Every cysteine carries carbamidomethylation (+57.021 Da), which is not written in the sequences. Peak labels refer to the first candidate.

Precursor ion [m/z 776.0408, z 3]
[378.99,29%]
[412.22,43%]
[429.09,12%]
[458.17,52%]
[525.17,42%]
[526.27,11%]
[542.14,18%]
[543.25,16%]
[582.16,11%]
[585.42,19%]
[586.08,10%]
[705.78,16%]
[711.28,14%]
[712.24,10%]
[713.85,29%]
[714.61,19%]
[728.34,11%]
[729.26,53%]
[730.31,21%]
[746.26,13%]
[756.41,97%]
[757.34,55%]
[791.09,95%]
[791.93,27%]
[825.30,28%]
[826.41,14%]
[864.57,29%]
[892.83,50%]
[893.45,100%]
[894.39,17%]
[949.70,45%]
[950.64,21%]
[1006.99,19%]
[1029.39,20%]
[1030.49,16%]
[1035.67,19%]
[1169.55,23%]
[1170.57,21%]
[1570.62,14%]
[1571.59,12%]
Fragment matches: 378.99 [y7²⁺]; 429.09 [b5]; 458.17 [y4]; 525.17 [b6-NH3]; 526.27 [b6-NH3 13C]; 542.14 [b6]; 582.16 [b7-NH3]; 585.42 [y12²⁺]; 705.78 [y14²⁺]; 728.34 [b16²⁺ or b8-H2O]; 729.26 [b8-NH3]; 730.31 [b8-NH3 13C]; 746.26 [b8]; 756.41 [y7]; 757.34 [y7 13C]; 791.09 [y16²⁺]; 864.57 [y17²⁺]; 892.83 [y18²⁺]; 949.70 [y19²⁺]; 1006.99 [y20²⁺]; 1029.39 [b11]; 1030.49 [b11 13C]; 1169.55 [y12]; 1170.57 [y12 13C]; 1570.62 [b17]; 1571.59 [b17 13C]
Interpretation: GEAGNIGFP(+15.99)GP(+15.99)KGPSGDP(+15.99)GKPGER - very low
Observed mass: 2325.101 Da

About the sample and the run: Taxon: Mus musculus. The sample: treatment: pulsed SILAC heavy lysine diet. Digestion protease: trypsin. Fragmented using CID. Low-resolution MS/MS; allow 0.5 m/z on fragment masses.